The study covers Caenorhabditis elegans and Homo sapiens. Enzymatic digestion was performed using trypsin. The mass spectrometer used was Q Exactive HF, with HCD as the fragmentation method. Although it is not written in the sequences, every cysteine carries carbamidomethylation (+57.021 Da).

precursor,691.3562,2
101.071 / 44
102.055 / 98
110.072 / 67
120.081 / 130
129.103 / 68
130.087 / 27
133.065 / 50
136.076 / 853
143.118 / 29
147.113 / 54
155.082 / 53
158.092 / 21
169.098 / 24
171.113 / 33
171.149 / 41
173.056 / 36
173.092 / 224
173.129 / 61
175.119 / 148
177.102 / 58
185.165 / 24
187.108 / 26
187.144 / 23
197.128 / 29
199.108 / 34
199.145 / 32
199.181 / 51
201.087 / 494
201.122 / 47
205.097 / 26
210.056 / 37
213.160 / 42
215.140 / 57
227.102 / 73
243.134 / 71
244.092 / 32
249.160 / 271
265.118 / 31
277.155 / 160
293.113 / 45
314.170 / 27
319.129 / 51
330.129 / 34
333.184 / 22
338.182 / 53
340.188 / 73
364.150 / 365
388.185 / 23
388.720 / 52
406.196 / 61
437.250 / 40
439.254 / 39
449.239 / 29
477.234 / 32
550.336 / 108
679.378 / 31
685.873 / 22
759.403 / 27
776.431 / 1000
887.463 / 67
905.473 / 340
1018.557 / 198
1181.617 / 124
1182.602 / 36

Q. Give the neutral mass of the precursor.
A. It comes to 1380.698 Da, via (m/z − 1.00728) × 2.

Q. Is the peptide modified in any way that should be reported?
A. No, nothing to report.

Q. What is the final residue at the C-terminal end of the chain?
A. R (arginine).

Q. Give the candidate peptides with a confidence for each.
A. AEYLEPEIVYR
How sure: confident

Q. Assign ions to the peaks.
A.
102.055,E immonium
136.076,Y immonium
158.092,y1-NH3
173.092,a2
175.119,y1
185.165,internal IV-CO
199.108,internal EP-CO
201.087,b2
213.160,internal IV
215.140,internal LE-CO
227.102,internal EP
243.134,internal LE
249.160,internal YL-CO
265.118,internal EY-CO
277.155,internal YL
293.113,internal EY
338.182,y2
340.188,internal LEP
364.150,b3
388.185,internal EYL-H2O
388.720,y6^2+
406.196,internal EYL
437.250,y3
439.254,internal PEIV
449.239,a4
477.234,b4
550.336,y4
679.378,y5
759.403,y6-NH3
776.431,y6
887.463,y7-H2O
905.473,y7
1018.557,y8
1181.617,y9

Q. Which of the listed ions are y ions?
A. y1, y2, y3, y4, y5, y6, y7, y8 and y9.